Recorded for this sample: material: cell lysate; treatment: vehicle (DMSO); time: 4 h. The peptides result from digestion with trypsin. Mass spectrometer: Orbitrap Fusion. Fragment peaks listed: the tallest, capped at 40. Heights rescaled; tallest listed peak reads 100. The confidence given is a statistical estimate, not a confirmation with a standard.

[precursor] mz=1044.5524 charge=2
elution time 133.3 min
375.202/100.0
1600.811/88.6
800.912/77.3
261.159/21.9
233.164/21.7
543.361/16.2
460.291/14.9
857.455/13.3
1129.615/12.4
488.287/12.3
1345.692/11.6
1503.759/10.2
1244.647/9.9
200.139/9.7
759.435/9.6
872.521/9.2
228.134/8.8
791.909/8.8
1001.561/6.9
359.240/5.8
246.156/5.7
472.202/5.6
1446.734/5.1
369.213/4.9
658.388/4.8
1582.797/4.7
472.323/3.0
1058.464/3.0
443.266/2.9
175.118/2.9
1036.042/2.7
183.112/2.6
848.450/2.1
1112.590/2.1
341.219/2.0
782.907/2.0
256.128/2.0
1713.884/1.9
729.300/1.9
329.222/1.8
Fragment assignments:
| m/z | ion |
|---|---|
| 175.118 | y1 |
| 200.139 | int(IN-CO) |
| 228.134 | int(IN) |
| 233.164 | a2 |
| 246.156 | y2 |
| 256.128 | int(PGT) |
| 261.159 | b2 |
| 341.219 | int(INL) |
| 359.240 | y3 |
| 369.213 | int(LPGT) |
| 375.202 | b3 |
| 460.291 | a4 |
| 472.202 | int(PGTTD) |
| 472.323 | y4 |
| 488.287 | b4 |
| 543.361 | y5 |
| 658.388 | y6 |
| 759.435 | y7 |
| 791.909 | y15-H2O^2+ |
| 800.912 | y15^2+ |
| 848.450 | y16-H2O^2+ |
| 857.455 | y16^2+ |
| 872.521 | y8 |
| 1001.561 | y9 |
| 1036.042 | prec-NH3^2+ |
| 1112.590 | y10-NH3 |
| 1129.615 | y10 |
| 1244.647 | y11 |
| 1345.692 | y12 |
| 1446.734 | y13 |
| 1503.759 | y14 |
| 1582.797 | y15-H2O |
| 1600.811 | y15 |
| 1713.884 | y16 |
Best candidate: FINLPGTTDQELTDALIAR, probability 0.99
Elemental formula: C92H150N24O31; Error: +0.2 ppm; Cleavages seen: 17 of 18; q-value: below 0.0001